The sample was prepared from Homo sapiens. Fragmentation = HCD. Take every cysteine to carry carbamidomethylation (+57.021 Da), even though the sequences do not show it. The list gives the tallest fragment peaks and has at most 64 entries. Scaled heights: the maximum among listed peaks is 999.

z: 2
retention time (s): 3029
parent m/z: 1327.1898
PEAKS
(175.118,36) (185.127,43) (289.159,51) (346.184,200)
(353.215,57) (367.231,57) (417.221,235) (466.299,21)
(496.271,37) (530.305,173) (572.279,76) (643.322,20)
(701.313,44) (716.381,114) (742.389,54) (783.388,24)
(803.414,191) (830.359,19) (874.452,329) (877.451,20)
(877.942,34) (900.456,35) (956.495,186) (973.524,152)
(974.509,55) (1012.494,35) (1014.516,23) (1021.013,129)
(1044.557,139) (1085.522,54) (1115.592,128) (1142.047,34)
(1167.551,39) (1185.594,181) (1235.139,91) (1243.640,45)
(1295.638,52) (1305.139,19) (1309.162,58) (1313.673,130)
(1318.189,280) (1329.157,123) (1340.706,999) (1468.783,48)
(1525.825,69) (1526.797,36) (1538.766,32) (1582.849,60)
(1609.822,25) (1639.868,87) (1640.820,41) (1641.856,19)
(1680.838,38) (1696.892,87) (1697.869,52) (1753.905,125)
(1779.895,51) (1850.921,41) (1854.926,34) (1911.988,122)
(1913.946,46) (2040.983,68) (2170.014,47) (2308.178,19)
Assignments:
y_1: 175.118
b_2: 185.127
y_3: 289.159
y_4: 346.184
b_4-H2O: 353.215
y_5: 417.221
b_5-H2O: 466.299
y_6: 530.305
y_7: 716.381
b_7: 742.389
y_8: 803.414
y_9: 874.452
y_20 2+: 877.451
b_9: 900.456
y_22 2+: 956.495
y_10: 973.524
y_23-NH3 2+: 1012.494
b_11: 1014.516
y_23 2+: 1021.013
y_11: 1044.557
y_24 2+: 1085.522
y_12: 1115.592
b_14-H2O: 1167.551
b_14: 1185.594
y_27 2+: 1235.139
y_13: 1243.640
b_15-H2O: 1295.638
b_15: 1313.673
parent-H2O 2+: 1318.189
y_14: 1340.706
y_15: 1468.783
y_16: 1525.825
b_17: 1538.766
y_17: 1582.849
b_18: 1609.822
y_18: 1639.868
b_19: 1680.838
y_19: 1696.892
y_20: 1753.905
b_20: 1779.895
y_21: 1854.926
y_22: 1911.988
y_23: 2040.983
b_25: 2308.178
Sequence: LAVSLEEGTGGGGGKPQAAVASWLAGGGR
Conf.: high, 99%
Modifications: none
Elemental formula: C114H185N35O38
Source protein: Glucoside xylosyltransferase 1 (GXYLT1, Q4G148)
Position in protein: 26-54
Species: Homo sapiens
Precursor neutral mass: 2652.365 Da